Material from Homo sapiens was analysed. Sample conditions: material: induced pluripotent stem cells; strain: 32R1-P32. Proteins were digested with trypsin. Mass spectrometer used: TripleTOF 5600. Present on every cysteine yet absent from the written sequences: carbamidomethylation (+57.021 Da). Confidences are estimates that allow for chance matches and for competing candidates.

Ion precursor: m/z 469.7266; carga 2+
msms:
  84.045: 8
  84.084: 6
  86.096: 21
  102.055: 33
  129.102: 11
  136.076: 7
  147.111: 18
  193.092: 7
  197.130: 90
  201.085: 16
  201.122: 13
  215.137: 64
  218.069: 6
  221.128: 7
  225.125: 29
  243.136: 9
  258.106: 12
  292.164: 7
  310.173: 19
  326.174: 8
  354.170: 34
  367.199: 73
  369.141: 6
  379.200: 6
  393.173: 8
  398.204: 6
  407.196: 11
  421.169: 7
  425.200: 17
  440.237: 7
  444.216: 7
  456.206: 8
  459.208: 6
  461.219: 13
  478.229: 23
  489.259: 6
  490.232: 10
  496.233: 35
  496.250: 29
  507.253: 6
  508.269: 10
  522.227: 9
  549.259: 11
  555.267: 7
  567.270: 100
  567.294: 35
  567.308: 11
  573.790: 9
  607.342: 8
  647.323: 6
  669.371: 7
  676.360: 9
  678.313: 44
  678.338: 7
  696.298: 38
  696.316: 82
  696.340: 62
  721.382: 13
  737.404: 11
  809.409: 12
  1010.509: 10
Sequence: ELEAEGYK (confidence 0.99)
Monoisotopic mass: 937.4393 Da
Mass error: -0.7 ppm
From protein: Bifunctional polynucleotide phosphatase/kinase (PNKP, Q96T60)
Residues: 205-212
Precursor neutral mass: 937.439 Da
Identified fragments:
- imm. E-H2O, 84.045
- imm. L/I, 86.096
- a1, 102.055
- y1-H2O, 129.102
- imm. Y, 136.076
- y1, 147.111
- int(EA), 201.085
- a2, 215.137
- b2-H2O, 225.125
- b2, 243.136
- int(AEG), 258.106
- y2-H2O, 292.164
- y2, 310.173
- b3-H2O, 354.170
- y3, 367.199
- int(AEGY), 421.169
- b4-H2O, 425.200
- prec-NH3 2+, 461.219
- y4-H2O, 478.229
- y4, 496.233
- y5-H2O, 549.259
- y5, 567.270
- y6-H2O, 678.313
- y6, 696.316
- y7, 809.409